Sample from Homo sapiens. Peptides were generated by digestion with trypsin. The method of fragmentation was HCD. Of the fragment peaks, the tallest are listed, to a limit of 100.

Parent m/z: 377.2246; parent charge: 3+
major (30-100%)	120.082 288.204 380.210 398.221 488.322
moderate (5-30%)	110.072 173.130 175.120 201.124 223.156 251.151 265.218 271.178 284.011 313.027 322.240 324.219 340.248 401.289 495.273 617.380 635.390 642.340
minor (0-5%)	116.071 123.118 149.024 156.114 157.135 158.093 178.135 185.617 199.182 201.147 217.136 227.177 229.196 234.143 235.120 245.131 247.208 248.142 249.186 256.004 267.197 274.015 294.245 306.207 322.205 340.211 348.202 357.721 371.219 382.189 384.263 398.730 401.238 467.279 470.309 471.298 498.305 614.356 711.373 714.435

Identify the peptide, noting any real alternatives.
HIFPFSLIR
Match confidence: 99%

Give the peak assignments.
mz,ion
110.072,imm. H
120.082,imm. F
158.093,y1-NH3+
173.130,SL-CO internal
175.120,y1+
199.182,LI-CO internal
201.124,SL internal
201.147,y3++
217.136,FP-CO internal
223.156,a2+
227.177,LI internal
245.131,FP internal
248.142,b4++
251.151,b2+
271.178,y2-NH3+
288.204,y2+
357.721,y6-H2O++
371.219,prec-H2O+++
380.210,b3-H2O+
384.263,y3-NH3+
398.221,b3+
401.289,y3+
467.279,a4+
470.309,y4-H2O+
471.298,y4-NH3+
488.322,y4+
495.273,b4+
617.380,y5-H2O+
635.390,y5+
642.340,b5+
714.435,y6-H2O+

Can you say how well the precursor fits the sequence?
The calculated m/z comes out at 377.2221, for an error of +6.7 ppm.

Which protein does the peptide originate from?
Long-chain fatty acid transport protein 3 (SLC27A3, Q5K4L6), residues 453 to 461.

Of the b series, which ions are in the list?
b2, b3, b4 and b5.